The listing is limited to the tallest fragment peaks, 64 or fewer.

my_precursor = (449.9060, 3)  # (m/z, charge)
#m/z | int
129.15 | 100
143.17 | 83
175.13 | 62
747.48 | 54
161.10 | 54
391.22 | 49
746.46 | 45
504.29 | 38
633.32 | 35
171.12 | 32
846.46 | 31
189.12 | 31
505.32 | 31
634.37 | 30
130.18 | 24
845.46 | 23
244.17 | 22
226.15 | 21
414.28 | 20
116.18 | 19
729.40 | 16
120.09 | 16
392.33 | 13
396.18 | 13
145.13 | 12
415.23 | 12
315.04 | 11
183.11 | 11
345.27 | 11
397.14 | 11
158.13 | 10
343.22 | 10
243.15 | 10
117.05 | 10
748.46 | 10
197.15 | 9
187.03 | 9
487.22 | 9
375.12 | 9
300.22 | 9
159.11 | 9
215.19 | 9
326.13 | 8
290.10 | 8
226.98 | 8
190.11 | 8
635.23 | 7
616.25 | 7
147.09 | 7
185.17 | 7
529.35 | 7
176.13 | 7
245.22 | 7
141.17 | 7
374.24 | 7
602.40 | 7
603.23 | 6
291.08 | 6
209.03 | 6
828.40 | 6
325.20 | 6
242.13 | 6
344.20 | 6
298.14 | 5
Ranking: {"STADKVIELTDR": 0.99}
Mods: none | Monoisotopic mass: 1346.7042 Da | Precursor error: -5.9 ppm | Intensity explained: 38% | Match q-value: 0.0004 | Organism: Prymnesium parvum | Residues the ladder does not order: S1-T2, A3-D4
Identified fragments:
y1: 175.13
a2: 161.10
y3: 391.22
y6: 746.46
y4: 504.29
y5: 633.32
b2-H2O: 171.12
b2: 189.12
y7: 845.46
y6-NH3: 729.40
y3 isotope: 392.33
y1-NH3: 158.13
y4-NH3 or y8 2+: 487.22
b4: 375.12
y2: 290.10
y5-NH3: 616.25
b6: 602.40
b3-H2O: 242.13

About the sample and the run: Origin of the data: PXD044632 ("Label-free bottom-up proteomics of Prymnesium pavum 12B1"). Biological source: Prymnesium parvum. Proteolysis was carried out with trypsin. Instrument = Orbitrap Fusion; fragmentation = HCD. Fragments were measured at unit resolution, so match them within 0.5 m/z.